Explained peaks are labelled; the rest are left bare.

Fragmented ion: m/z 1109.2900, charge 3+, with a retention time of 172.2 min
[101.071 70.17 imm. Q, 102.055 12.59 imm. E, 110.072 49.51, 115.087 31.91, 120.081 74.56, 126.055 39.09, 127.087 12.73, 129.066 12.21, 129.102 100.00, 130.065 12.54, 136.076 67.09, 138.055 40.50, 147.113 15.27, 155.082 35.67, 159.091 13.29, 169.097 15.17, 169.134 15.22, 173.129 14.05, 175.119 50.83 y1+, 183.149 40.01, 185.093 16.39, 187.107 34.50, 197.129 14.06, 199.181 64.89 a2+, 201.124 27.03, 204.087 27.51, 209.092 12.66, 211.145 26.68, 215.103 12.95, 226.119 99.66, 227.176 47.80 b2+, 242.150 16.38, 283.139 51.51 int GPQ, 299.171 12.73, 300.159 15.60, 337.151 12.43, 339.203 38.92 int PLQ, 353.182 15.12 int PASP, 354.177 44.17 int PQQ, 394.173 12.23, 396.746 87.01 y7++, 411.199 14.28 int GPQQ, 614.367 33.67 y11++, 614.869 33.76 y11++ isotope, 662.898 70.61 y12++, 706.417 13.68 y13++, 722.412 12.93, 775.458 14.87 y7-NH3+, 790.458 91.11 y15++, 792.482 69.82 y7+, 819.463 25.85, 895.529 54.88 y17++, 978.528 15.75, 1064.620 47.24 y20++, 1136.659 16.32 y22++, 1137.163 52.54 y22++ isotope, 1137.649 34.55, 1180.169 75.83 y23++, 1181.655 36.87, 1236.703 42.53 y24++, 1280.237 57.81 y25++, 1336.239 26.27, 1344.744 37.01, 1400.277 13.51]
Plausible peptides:
1. ILEGPQQSLSGSPLQPIPASPPPQIPPGLRPR picked at isotope +1: 90%
Chemical formula: C150H246N42O43; Bond coverage: 13 of 31; Source protein: DNA-directed RNA polymerase I subunit RPA34 (POLR1G, O15446); Residues whose order the peaks leave open: E3-Q7, G11-S12, P13-Q15, P16-I17, P18-A19, P22-I25, P26-P31

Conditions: The analysed material came from Homo sapiens. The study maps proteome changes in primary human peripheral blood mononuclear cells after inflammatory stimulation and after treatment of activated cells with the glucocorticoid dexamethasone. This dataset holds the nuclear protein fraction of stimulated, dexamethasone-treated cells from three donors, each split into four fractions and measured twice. The peptides come from proteins digested with trypsin. These are HCD spectra.